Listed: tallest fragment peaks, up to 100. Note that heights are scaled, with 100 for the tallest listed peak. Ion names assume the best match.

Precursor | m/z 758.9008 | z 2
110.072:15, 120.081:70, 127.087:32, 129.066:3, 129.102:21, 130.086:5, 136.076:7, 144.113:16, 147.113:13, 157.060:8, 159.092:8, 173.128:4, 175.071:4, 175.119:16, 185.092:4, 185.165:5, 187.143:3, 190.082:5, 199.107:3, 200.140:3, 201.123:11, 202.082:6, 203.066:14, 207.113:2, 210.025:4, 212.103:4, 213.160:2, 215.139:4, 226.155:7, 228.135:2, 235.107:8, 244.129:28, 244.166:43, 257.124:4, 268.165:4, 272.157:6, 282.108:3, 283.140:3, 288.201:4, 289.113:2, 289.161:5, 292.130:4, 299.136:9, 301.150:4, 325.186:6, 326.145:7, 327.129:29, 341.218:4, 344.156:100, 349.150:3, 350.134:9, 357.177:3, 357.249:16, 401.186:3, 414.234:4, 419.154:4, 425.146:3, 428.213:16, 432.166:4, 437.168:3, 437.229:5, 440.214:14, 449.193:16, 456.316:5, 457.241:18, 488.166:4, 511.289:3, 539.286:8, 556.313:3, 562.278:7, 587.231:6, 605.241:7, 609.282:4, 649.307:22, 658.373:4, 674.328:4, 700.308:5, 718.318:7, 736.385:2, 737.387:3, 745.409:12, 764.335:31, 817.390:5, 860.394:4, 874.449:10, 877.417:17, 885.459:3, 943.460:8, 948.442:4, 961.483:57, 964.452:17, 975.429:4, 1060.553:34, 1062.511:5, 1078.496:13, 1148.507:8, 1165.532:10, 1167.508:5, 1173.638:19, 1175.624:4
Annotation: y1 +K = 147.113, y2 +P = 244.166, y3 +L = 357.249, y4 +V = 456.316, y6 +SD = 658.373, y7 +S = 745.409, y8 +E = 874.449, y9 +S = 961.483, y10 +V = 1060.553, y11 +L = 1173.638, b3 +(+43.01)-DGK = 344.156, b4 +L = 457.241, b5 +V = 556.313, y1-H2O = 129.102, y1-NH3 = 130.086, y2-H2O = 226.155, b3-H2O = 326.145, b3-NH3 = 327.129, b4-NH3 = 440.214, b5-NH3 = 539.286
Peptide: (+43.01)-DGKLVSESSDVLPK
Certainty: 0.95
Modifications: carbamylation on the N-terminus
Monoisotopic mass: 1515.7781 Da
Precursor error: +5.9 ppm
Share of listed intensity explained: 40%
Bond coverage: 10 of 13
Protein: Keratin, type II cytoskeletal 8 (KRT8, P05787)
Location: 470-483
Measured neutral mass: 1515.787 Da
Residues the ladder does not order: D1-K3, S9-D10

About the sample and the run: The sample under study is from Homo sapiens. Sample details: strain: LoVo. Enzyme used for proteolysis: trypsin. Fragmentation was done with HCD.